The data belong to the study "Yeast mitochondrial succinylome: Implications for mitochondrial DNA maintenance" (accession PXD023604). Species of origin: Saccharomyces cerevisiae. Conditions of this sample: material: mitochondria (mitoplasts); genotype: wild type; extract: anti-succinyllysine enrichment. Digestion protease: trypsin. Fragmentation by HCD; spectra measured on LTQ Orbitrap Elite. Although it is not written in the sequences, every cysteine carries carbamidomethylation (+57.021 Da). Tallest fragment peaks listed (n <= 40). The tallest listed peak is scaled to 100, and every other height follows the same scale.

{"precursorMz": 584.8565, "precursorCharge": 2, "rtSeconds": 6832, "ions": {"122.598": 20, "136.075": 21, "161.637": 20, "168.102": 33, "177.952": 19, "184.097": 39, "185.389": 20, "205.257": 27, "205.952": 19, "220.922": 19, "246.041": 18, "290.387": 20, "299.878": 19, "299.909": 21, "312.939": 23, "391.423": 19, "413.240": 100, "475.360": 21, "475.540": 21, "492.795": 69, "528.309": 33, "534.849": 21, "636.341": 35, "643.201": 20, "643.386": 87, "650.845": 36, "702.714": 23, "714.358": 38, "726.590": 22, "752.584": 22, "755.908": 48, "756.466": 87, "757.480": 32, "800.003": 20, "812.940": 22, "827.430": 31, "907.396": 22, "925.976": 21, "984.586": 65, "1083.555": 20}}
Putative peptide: LAK[+100.0160]LNQLLR (0.95)
PTMs: succinylation on K3; Elemental formula: C52H93N15O15; Calculated monoisotopic mass: 1167.6976 Da; Intensity explained: 35%; Precursor neutral mass: 1167.698 Da; Stretches of unproven order: N5-R9
Explained peaks: 413.240 b3 | 492.795 y7++ | 528.309 y8++ | 643.386 y5 | 756.466 y6 | 984.586 y7